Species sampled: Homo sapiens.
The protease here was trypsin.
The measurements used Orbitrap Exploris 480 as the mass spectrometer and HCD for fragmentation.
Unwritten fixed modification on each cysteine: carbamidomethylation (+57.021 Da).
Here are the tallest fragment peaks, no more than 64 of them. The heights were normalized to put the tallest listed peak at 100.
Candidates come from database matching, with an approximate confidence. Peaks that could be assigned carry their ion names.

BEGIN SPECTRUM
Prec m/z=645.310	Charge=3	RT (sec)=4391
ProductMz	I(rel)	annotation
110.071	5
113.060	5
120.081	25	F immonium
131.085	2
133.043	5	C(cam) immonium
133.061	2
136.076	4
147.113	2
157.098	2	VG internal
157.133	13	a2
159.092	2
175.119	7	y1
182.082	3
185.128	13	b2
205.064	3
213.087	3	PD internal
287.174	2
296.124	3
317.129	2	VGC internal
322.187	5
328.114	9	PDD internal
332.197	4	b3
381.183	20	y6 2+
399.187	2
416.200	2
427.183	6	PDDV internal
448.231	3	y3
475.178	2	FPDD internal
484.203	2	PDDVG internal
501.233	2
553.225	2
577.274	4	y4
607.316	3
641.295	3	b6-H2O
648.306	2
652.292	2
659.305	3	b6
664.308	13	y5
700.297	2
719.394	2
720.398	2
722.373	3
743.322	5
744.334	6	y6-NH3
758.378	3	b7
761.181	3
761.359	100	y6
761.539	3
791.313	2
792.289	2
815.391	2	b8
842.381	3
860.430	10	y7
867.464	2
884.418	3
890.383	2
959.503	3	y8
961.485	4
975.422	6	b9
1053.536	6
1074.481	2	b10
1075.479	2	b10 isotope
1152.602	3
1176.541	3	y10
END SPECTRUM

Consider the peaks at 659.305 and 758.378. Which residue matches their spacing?
The residue matching the gap of 99.073 is valine (V), residue mass 99.068.

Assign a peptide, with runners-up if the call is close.
ALFPDDVGCVVPSECLR
Certainty: confident, 99%